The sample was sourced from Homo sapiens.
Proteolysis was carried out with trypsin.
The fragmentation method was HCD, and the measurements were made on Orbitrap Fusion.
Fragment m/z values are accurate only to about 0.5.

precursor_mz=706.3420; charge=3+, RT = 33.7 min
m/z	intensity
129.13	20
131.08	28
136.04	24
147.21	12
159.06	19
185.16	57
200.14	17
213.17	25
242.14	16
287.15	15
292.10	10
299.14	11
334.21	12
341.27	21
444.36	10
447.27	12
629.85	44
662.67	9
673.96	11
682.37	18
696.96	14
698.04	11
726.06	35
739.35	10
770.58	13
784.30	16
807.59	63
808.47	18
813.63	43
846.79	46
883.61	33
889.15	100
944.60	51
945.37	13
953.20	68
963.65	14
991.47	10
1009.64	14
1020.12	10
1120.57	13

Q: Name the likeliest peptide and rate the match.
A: VLQYYSAATEHDRSWYK 99%

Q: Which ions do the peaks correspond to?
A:
  129.13 y1-H2O
  136.04 imm(Y)
  147.21 y1
  159.06 imm(W)
  185.16 a2
  213.17 b2
  292.10 y2-H2O or y4++
  334.21 b5++
  341.27 b3
  682.37 y11++
  726.06 y12++
  739.35 y5
  807.59 y13++
  889.15 y14++
  953.20 y15++
  991.47 y7
  1009.64 y16++
  1120.57 y8

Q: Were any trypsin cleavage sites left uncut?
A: 1 left uncut: after R13.